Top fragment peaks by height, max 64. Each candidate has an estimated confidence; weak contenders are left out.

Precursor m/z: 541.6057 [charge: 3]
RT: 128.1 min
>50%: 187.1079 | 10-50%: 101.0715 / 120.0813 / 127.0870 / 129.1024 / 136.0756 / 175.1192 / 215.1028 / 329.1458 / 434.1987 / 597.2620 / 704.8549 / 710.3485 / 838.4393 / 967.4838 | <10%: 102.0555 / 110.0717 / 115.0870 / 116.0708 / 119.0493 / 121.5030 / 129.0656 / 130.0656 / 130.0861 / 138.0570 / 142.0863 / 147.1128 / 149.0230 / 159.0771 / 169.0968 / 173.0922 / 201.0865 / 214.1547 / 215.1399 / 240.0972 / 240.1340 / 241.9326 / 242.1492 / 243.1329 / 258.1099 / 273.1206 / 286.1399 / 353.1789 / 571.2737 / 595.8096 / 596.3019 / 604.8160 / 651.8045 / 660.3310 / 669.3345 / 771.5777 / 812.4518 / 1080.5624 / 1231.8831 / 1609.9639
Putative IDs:
1. DVAEQLEKIYGSDR | 0.99
Modifications: none
Formula: C69H111N19O26
Calculated monoisotopic mass: 1621.7948 Da
Intensity explained: 78%
Organism: Homo sapiens
Residues whose order the peaks leave open: D1-V2, G11-D13
Assignments: a2 187.1079; y5 597.2620; y12(2+) 704.8549; y6 710.3485; b2 215.1028; y4 434.1987; y1 175.1192; y7 838.4393; imm. Y 136.0756; y8 967.4838; internal AEQ 329.1458; imm. Q 101.0715; internal AE 201.0865; y10-NH3(2+) 596.3019; internal AE-CO 173.0922; y9 1080.5624; imm. E 102.0555; y10(2+) 604.8160; y10-H2O(2+) 595.8096; internal EQ 258.1099; y11(2+) 669.3345; y11-H2O(2+) 660.3310; b3 286.1399; internal LE-CO 215.1399; internal LE 243.1329; internal EQ-H2O 240.0972; internal QL-CO 214.1547; y2-NH3 273.1206; internal QL 242.1492

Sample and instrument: The origin of the sample is Homo sapiens. Conditions of this sample: material: peripheral blood mononuclear cells; treatment: inflammatory stimulation plus dexamethasone; extract: cytoplasmic proteins. Digested with trypsin. These are HCD spectra.